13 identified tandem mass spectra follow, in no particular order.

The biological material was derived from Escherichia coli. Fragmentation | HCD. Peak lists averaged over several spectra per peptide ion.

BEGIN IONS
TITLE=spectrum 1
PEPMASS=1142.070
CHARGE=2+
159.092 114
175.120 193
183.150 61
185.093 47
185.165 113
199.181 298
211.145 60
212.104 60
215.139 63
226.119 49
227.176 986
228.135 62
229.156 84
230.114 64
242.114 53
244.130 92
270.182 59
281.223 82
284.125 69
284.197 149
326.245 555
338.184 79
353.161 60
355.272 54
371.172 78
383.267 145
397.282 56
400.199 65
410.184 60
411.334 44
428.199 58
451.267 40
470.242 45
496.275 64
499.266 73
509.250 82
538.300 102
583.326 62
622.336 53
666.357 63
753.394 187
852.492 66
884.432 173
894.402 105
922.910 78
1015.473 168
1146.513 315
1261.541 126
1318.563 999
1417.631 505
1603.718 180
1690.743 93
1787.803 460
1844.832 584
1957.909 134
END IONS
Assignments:
y1 +R	175.120
y2 +Y	338.184
y3 +L	451.267
y4 +S	538.300
y5 +Q	666.357
y6 +S	753.394
y7 +M	884.432
y8 +M	1015.473
y9 +M	1146.513
y10 +D	1261.541
y11 +G	1318.563
y12 +V	1417.631
y13 +W	1603.718
y14 +S	1690.743
y15 +P	1787.803
y15++	894.402
y16 +G	1844.832
y16++	922.910
y17 +I	1957.909
b2 +IL	227.176
b3 +V	326.245
a2	199.181
int(PS)	185.093
int(GPS)	242.114
int(VIG)	270.182
int(PSW-H2O)	353.161
int(PSW)	371.172
int(LVIG)	383.267
int(GPSW)	428.199
int(PSWV)	470.242
Imm-W	159.092
Assignment: ILVIGPSWVGDMMMSQSLYR
Match confidence: almost certain

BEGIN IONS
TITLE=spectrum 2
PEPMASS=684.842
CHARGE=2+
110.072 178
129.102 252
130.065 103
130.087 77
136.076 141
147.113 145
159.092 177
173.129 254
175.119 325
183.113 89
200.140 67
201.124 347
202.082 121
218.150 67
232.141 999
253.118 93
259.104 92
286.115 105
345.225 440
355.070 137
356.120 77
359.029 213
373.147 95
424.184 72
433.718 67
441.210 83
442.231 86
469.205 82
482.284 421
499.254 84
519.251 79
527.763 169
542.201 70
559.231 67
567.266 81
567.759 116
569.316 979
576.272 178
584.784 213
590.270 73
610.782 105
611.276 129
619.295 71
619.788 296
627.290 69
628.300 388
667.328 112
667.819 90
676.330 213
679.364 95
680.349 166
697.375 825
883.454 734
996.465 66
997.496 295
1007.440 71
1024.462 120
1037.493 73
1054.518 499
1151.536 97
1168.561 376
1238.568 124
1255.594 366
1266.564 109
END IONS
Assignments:
y1 +R	175.119
y2 +G	232.141
y3 +I	345.225
y4 +H	482.284
y5 +S	569.316
y6 +Q	697.375
y7 +W	883.454
y7++	442.231
y8 +N	997.496
y8++	499.254
y9 +G	1054.518
y9++	527.763
y10 +N	1168.561
y10++	584.784
y11 +S	1255.594
y11++	628.300
b2 +IS	201.124
b9	1024.462
y6-H2O	679.364
y6-NH3	680.349
y7-NH3++	433.718
y9-NH3	1037.493
y9-NH3++	519.251
y10-NH3	1151.536
y10-NH3++	576.272
y11-NH3	1238.568
y11-H2O++	619.295
y11-NH3++	619.788
b2-H2O	183.113
b5-NH3	469.205
b9-NH3	1007.440
a2	173.129
a9	996.465
precursor-NH3++	676.330
int(SN)	202.082
int(SNG)	259.104
int(NGN)	286.115
int(SNGN)	373.147
Imm-H	110.072
Imm-W	159.092
Assignment: ISNGNWQSHIGR
Match confidence: almost certain

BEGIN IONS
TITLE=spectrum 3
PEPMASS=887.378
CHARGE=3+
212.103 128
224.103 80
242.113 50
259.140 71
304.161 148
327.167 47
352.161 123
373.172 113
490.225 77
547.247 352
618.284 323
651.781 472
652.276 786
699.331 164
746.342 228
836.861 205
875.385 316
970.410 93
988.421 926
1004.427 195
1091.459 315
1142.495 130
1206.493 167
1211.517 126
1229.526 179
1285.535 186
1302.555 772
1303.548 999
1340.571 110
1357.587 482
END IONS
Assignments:
y2 +ER	304.161
y4 +GE	490.225
y5 +G	547.247
y6 +A	618.284
y7 +Q	746.342
y8 +E	875.385
y9 +E	1004.427
y10 +S	1091.459
y11 +N(deam)	1206.493
y12 +P	1303.548
y12++	652.276
y16++	836.861
b3 +KDE	373.172
b6 +PTQ	699.331
b9 +SSD	988.421
b11 +PG	1142.495
b12 +S	1229.526
b13 +Q	1357.587
y12-H2O	1285.535
b9-H2O	970.410
b12-H2O	1211.517
b13-NH3	1340.571
int(PGS-H2O)	224.103
int(PGS)	242.113
int(PTQ)	327.167
Assignment: KDEPTQSSDPGSQPN(deam)SEEQAGGEER
Match confidence: almost certain

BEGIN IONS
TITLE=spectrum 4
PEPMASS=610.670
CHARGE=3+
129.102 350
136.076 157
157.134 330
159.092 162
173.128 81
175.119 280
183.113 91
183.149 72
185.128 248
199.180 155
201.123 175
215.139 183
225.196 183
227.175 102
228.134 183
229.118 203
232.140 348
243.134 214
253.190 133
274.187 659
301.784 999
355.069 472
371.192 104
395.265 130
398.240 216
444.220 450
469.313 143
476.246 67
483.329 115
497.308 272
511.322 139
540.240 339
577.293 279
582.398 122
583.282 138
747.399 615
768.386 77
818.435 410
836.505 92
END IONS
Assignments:
y1 +R	175.119
y2 +V	274.187
y4 +SD	476.246
y5 +T	577.293
y7 +GL	747.399
y8 +A	818.435
b2 +IE	243.134
b3 +Q	371.192
b8-H2O	768.386
a2	215.139
Assignment: IEQLGSASLLAGLTSDVR
Match confidence: highly likely

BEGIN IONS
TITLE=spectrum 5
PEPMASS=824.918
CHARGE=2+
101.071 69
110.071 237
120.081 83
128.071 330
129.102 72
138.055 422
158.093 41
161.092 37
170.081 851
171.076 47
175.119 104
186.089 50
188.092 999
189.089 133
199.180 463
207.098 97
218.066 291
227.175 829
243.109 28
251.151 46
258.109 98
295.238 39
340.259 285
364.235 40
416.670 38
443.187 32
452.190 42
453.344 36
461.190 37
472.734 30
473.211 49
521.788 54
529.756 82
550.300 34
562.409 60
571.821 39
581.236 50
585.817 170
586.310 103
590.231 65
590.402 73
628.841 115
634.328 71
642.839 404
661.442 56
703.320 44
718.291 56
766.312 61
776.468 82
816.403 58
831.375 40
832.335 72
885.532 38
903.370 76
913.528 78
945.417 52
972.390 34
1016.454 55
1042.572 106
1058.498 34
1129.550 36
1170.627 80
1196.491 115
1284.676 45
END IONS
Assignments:
y2 +TS	207.098
y11	1196.491
b2 +IL	227.175
b3 +I	340.259
b4 +L	453.344
b5 +H	590.402
b6 +A	661.442
b7 +D	776.468
b8 +H	913.528
b9 +E	1042.572
b9++	521.788
b10 +Q	1170.627
b10++	585.817
b11 +N	1284.676
b11++	642.839
y2-H2O	189.089
y13-NH3++	703.320
b11-NH3++	634.328
a2	199.180
a5	562.409
a8	885.532
precursor-NH3++	816.403
int(NA-CO)	158.093
int(NA)	186.089
int(QN)	243.109
int(LH)	251.151
int(EQ)	258.109
int(ILH)	364.235
int(EQNA)	443.187
int(HADH)	461.190
Imm-Q	101.071
Imm-H	110.071
b10++ isotope	586.310
Assignment: ILILHADHEQNASTS
Match confidence: almost certain

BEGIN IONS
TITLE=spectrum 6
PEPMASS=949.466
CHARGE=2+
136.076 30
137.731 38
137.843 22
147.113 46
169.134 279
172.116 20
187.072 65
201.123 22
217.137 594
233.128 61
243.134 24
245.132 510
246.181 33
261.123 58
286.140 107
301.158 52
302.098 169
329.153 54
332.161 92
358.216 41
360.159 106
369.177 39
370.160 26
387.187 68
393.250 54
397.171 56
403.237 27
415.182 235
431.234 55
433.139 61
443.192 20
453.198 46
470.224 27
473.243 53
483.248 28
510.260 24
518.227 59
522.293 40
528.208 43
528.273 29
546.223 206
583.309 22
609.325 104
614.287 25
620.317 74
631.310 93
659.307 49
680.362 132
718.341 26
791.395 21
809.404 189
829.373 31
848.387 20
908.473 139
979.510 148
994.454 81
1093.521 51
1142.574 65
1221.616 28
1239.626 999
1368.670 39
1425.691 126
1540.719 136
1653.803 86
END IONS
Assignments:
y1 +K	147.113
y2 +V	246.181
y3 +F	393.250
y4 +E	522.293
y5 +S	609.325
y6 +A	680.362
y7 +E	809.404
y8 +V	908.473
y9 +A	979.510
y10 +Y	1142.574
y11 +P	1239.626
y11++	620.317
y12 +E	1368.670
y13 +G	1425.691
y14 +D	1540.719
y15 +L	1653.803
b2 +IM	245.132
b3 +L	358.216
b4 +D	473.243
b6 +GE	659.307
y7-H2O	791.395
y11-H2O	1221.616
a2	217.137
a6	631.310
int(GE)	187.072
int(PY-CO)	233.128
int(PY)	261.123
int(LDG)	286.140
int(DGE)	302.098
int(PYA)	332.161
int(MLD)	360.159
int(VEAS)	387.187
int(LDGE)	415.182
int(PYAV)	431.234
Imm-Y	136.076
Assignment: IMLDGEPYAVEASEFVK
Match confidence: almost certain

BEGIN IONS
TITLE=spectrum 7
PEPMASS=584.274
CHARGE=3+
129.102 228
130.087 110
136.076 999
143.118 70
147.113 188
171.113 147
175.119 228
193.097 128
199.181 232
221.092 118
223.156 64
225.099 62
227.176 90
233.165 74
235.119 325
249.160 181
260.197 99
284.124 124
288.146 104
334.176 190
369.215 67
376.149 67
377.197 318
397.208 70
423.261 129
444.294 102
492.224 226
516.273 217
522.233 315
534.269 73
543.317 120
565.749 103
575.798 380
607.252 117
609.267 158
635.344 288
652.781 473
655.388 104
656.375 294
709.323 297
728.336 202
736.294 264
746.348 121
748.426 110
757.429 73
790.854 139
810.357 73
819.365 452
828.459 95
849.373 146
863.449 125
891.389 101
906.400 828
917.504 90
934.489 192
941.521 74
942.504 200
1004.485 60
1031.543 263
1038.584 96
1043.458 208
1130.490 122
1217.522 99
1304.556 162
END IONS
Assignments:
y1 +R	175.119
y3 +AM	377.197
y4 +D	492.224
y5 +D	607.252
y6 +E	736.294
y7 +I	849.373
y8 +G	906.400
y9 +H	1043.458
y9++	522.233
y10 +S	1130.490
y10++	565.749
y11 +S	1217.522
y11++	609.267
y12 +S	1304.556
y12++	652.781
y13++ +L	709.323
y14++ +Y	790.854
y15++ +G	819.365
b2 +IG	171.113
b3 +Y	334.176
y2-H2O	288.146
y15-H2O++	810.357
a2	143.118
int(GY-CO)	193.097
int(GY)	221.092
int(SH)	225.099
Imm-Y	136.076
Assignment: IGYLSSSHGIEDDAMR
Match confidence: almost certain

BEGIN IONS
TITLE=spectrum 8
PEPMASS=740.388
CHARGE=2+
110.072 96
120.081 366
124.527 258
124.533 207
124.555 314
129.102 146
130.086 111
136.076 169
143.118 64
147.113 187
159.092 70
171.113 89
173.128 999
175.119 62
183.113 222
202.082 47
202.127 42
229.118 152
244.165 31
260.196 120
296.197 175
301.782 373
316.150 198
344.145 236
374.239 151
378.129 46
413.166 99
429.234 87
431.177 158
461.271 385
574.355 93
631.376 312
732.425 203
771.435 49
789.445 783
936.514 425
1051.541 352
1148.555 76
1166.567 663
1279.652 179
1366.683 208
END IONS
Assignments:
y1 +K	147.113
y2 +L	260.196
y3 +N	374.239
y4 +S	461.271
y5 +L	574.355
y6 +G	631.376
y7 +T	732.425
y8 +G	789.445
y9 +F	936.514
y10 +D	1051.541
y11 +D	1166.567
y12 +I	1279.652
y13 +S	1366.683
b4	429.234
y1-H2O	129.102
y1-NH3	130.086
y8-H2O	771.435
y11-H2O	1148.555
b2-H2O	183.113
b3-H2O	296.197
a2	173.128
int(GL-CO)	143.118
int(GL)	171.113
int(SN)	202.082
int(ID)	229.118
int(SID)	316.150
int(IDD)	344.145
int(DDF)	378.129
int(SIDD)	431.177
Imm-F	120.081
Assignment: ISIDDFGTGLSNLK
Match confidence: almost certain

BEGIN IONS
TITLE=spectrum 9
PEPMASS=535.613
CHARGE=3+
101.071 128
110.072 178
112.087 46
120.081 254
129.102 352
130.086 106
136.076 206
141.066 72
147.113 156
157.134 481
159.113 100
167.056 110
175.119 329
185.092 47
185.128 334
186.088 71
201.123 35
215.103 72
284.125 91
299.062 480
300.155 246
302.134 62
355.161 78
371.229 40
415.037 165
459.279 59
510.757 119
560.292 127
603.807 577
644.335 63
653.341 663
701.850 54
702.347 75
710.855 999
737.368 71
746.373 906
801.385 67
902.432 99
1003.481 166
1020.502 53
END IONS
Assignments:
y1 +R	175.119
y3 +QR	459.279
y8	1020.502
y8++	510.757
y9++ +V	560.292
y10++ +S	603.807
y11++ +V	653.341
y12++ +D	710.855
y13++ +A	746.373
b2 +IA	185.128
b3 +D	300.155
y6-NH3	801.385
y7-NH3	902.432
y8-NH3	1003.481
y11-H2O++	644.335
y12-H2O++	701.850
y12-NH3++	702.347
y13-H2O++	737.368
a2	157.134
int(VT)	201.123
int(DV)	215.103
int(DVS-H2O)	284.125
int(DVS)	302.134
Imm-Q	101.071
Imm-R-NH3	112.087
Assignment: IADVSVTTTEEQRR
Match confidence: almost certain

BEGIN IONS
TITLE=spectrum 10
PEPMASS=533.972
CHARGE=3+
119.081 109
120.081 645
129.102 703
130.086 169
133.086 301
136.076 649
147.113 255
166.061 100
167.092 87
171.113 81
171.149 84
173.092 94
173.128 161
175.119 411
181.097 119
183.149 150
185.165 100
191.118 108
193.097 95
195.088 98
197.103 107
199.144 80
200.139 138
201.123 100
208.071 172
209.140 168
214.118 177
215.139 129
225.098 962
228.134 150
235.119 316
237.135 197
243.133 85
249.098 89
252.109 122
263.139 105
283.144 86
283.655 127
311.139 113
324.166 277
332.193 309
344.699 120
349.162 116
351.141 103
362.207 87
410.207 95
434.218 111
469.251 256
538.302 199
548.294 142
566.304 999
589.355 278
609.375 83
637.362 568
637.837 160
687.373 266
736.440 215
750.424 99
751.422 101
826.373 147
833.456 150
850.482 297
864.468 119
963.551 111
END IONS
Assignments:
y1 +K	147.113
y3 +NA	332.193
y4 +H	469.251
y5 +P	566.304
y5++	283.655
y7 +IA	750.424
y8 +N	864.468
b4	538.302
b6 +VV	736.440
b7 +N	850.482
y1-H2O	129.102
y1-NH3	130.086
y2-H2O	200.139
y2-NH3	201.123
b7-NH3	833.456
int(PHN)	349.162
int(YVV)	362.207
int(FYV)	410.207
Imm-F	120.081
Imm-Y	136.076
Assignment: KFYVVVNIAPHNAK
Match confidence: almost certain

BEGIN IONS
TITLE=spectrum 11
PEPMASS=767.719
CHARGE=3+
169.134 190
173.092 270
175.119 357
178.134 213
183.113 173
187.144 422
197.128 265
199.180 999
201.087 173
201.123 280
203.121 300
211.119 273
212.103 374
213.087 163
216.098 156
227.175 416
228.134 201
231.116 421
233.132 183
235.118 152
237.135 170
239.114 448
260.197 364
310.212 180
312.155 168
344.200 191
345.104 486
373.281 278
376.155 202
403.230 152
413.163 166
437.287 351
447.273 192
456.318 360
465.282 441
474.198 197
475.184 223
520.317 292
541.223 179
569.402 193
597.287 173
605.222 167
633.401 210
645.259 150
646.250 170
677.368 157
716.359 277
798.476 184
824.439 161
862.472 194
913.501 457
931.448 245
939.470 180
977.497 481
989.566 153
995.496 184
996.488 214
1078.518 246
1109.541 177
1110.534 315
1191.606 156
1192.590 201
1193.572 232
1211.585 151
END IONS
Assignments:
y2 +IK	260.197
y3 +L	373.281
y3++	187.144
y4 +M(ox)	520.317
y5 +I	633.401
y7 +ND	862.472
y8 +D	977.497
b2 +II	227.175
b4 +TH	465.282
b6 +PN(deam)	677.368
b7 +F	824.439
b9 +N(deam)G	996.488
b10 +N	1110.534
y4-CH4SO	456.318
y5-CH4SO	569.402
y7-CH4SO	798.476
y8-CH4SO	913.501
b3-H2O	310.212
b4-H2O	447.273
b11-H2O	1193.572
b11-H2O++	597.287
a2	199.180
a4	437.287
int(DND)	345.104
int(DIM(ox))	376.155
int(PN(deam)FN(deam))	475.184
int(PN(deam)FN(deam)GN)	646.250
Assignment: IITHPN(deam)FN(deam)GNTLDNDIM(ox)LIK
Match confidence: highly likely
Could also be: IITHPN(deam)FNGN(deam)TLDNDIM(ox)LIK, less likely
The site of the modification is ambiguous.

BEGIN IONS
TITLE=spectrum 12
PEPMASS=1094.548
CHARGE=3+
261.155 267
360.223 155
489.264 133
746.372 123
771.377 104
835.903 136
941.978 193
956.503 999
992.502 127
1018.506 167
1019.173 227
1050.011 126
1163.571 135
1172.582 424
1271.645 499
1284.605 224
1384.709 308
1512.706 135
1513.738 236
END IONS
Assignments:
y2 +NK	261.155
y3 +V	360.223
y4 +E	489.264
y6 +EQ	746.372
y8 +PL	956.503
y10 +TD	1172.582
y11 +V	1271.645
y12 +I	1384.709
y26+++	1018.506
b13	1512.706
b20++	1163.571
Assignment: IDPNGENDRYPLQKQEIVTDPLEQEVNK
Match confidence: highly likely

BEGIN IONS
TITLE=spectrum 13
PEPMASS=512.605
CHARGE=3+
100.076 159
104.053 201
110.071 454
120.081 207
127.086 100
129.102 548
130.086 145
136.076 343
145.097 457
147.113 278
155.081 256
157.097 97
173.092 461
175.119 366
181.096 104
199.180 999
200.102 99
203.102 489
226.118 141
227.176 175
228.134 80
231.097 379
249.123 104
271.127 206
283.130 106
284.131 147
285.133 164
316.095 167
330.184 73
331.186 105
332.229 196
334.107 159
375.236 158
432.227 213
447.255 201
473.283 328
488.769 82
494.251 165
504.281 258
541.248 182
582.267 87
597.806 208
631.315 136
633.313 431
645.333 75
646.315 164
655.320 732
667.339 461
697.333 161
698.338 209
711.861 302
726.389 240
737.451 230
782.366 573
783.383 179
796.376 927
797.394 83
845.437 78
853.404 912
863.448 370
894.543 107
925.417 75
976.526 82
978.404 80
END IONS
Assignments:
y1 +K	147.113
y3 +GK	332.229
y4 +N(deam)	447.255
y7 +AAH	726.389
y8 +H	863.448
y8++	432.227
y9 +I	976.526
y9++	488.769
y11++ +SM	597.806
y12++ +D	655.320
y13++ +I	711.861
b2 +II	227.176
y1-H2O	129.102
y1-NH3	130.086
y12-H2O++	646.315
a2	199.180
int(DSM-H2O)	316.095
int(DSM)	334.107
Imm-M	104.053
Imm-H	110.071
Assignment: IIDSMIHAAHN(deam)GKK
Match confidence: almost certain